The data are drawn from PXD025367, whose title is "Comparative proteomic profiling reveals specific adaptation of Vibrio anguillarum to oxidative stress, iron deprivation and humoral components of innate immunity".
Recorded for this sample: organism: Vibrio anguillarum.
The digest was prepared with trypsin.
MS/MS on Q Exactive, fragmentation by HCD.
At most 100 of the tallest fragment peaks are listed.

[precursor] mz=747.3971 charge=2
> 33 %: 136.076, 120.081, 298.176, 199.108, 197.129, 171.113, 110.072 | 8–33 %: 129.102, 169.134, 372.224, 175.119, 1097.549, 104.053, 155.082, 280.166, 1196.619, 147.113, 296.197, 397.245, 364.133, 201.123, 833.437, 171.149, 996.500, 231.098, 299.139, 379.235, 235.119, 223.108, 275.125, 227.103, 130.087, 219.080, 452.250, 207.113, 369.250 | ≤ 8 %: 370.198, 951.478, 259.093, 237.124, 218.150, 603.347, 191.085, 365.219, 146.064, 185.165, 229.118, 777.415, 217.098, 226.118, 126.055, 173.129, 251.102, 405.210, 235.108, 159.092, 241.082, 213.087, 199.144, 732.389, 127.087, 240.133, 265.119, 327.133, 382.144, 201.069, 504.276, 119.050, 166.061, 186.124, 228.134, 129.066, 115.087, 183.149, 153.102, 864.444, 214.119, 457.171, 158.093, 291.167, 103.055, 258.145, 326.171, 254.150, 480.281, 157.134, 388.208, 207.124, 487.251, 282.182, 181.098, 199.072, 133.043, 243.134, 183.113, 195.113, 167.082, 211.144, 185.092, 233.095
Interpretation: TPVVTYTEVVTER
P(correct): 0.99
Alternative assignments: nothing close
Modified residues: none; Molecular formula: C66H108N16O23; Error: +1.6 ppm; Cleavages seen: 10 of 12; Residues the ladder does not order: T1-P2, T11-E12
Peaks accounted for: y1 at 175.119 | y3 at 405.210 | y4 at 504.276 | y5 at 603.347 | y6 at 732.389 | y7 at 833.437 | y8 at 996.500 | y9 at 1097.549 | y10 at 1196.619 | b2 at 199.108 | b3 at 298.176 | b4 at 397.245 | y1-NH3 at 158.093 | y4-NH3 at 487.251 | b2-H2O at 181.098 | b3-H2O at 280.166 | b4-H2O at 379.235 | b5-H2O at 480.281 | a2 at 171.113 | a4 at 369.250 | internal PVV at 296.197 | imm(Y) at 136.076
Looks chimeric with: MSYYSSPEVSFAK/2 at m/z 748.35, with y1 at 147.113 | y2 at 218.150 | b2 at 219.080 | y3 at 365.219 | b3 at 382.144 | y4 at 452.250 | y7 at 777.415 | y8 at 864.444 | y9 at 951.478